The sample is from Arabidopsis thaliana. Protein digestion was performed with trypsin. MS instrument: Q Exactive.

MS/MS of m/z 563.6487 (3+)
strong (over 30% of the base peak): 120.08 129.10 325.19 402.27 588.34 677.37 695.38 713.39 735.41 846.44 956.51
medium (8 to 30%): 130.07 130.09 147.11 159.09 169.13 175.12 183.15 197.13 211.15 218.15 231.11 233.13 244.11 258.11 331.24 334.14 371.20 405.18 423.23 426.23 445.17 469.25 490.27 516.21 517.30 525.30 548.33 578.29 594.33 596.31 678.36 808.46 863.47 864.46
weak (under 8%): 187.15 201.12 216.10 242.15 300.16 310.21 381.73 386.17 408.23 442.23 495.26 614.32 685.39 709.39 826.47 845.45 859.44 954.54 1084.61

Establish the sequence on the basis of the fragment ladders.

With m/z 563.6487 and charge 3+, the precursor has a neutral mass of 1687.924 Da.

The y ions, taken from the C-terminus, build up from water plus a proton (19.018):
y1 147.11: +128.09 = K
y2 218.15: +71.04 = A
y3 331.24: +113.09 = L/I
y4 402.27: +71.03 = A
y5 517.30: +115.03 = D
y6 588.34: +71.04 = A
y7 735.41: +147.07 = F
y8 863.47: +128.06 = Q
Going from the last y ion to the whole peptide (MH+): 825.46 = unidentified residues

b ions: N-terminus first, starting mass one proton (1.007):
b2 197.13: +196.12 = a gap, perhaps P + V
b3 310.21: +113.08 = L/I
b5 525.30: +215.09 = a gap, perhaps N + T, or Q + S
b7 713.39: +188.09 = a gap, perhaps S + T
b8 826.47: +113.08 = L/I
b9 954.54: +128.07 = Q

So far the sequence reads [196.12 Da]L[215.09 Da][188.09 Da]LQFADALAK, with masses in place of the unread parts. L stands for leucine or isoleucine, which have the same mass.

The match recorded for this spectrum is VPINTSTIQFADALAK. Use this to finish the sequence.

VP accounts for the 196.12 gap (calc. 196.121).
NT accounts for the 215.09 gap (calc. 215.091).
ST accounts for the 188.09 gap (calc. 188.080).
Calculated mass 1687.914 Da; observed 1687.924 Da.

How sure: 0.99
Fragment assignments:
y1 147.11
y2 218.15
y3 331.24
y4 402.27
y5 517.30
y6 588.34
y7 735.41
y8 863.47
b2 197.13
b3 310.21
b5 525.30
b7 713.39
b8 826.47
b9 954.54
y1-H2O 129.10
y1-NH3 130.09
y2-NH3 201.12
y8-H2O 845.45
y8-NH3 846.44
y8-H2O^2+ 423.23
b6-H2O 594.33
b7-H2O 695.38
b8-H2O 808.46
a2 169.13
a7 685.39
int PI-CO 183.15
int PI 211.15
int NT 216.10
int IQ 242.15
int ADA 258.11
int DAL 300.16
int PIN 325.19
int FAD 334.14
int ADAL 371.20
int FADA 405.18
int PINT 426.23
int TIQF 490.27
int PINTST 614.32
imm F 120.08